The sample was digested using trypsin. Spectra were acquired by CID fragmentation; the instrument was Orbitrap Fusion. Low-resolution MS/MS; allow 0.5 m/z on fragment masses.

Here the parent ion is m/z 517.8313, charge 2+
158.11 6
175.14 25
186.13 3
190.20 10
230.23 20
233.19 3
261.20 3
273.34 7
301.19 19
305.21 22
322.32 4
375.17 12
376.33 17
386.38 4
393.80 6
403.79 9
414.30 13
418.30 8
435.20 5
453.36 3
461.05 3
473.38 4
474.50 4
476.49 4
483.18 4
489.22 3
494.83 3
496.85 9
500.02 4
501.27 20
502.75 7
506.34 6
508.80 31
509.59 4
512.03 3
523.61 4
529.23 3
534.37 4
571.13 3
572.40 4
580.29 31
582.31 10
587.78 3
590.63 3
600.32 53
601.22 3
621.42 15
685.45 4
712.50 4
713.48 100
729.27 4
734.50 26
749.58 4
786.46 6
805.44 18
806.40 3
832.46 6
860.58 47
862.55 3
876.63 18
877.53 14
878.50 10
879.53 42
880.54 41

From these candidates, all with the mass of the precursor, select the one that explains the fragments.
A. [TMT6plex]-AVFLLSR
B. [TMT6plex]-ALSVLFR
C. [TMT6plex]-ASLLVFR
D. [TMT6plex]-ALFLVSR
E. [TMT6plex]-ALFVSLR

[TMT6plex]-ALSVLFR, labeled B. Match counts for b and y ions: 5 for A, 12 for B, 8 for C, 7 for D and 8 for E.

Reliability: 0.99
Fragment assignments: 713.48 -> b5, 600.32 -> b4, 860.58 -> b6, 508.80 -> prec-H2O 2+, 734.50 -> y6, 175.14 -> y1, 305.21 -> y2-NH3, 501.27 -> b3, 301.19 -> b1, 621.42 -> y5, 414.30 -> b2, 582.31 -> b4-H2O, 418.30 -> y3-NH3, 158.11 -> y1-NH3, 435.20 -> y3, 534.37 -> y4, 572.40 -> a4, 386.38 -> a2, 685.45 -> a5, 322.32 -> y2, 473.38 -> a3, 601.22 -> b4 iso1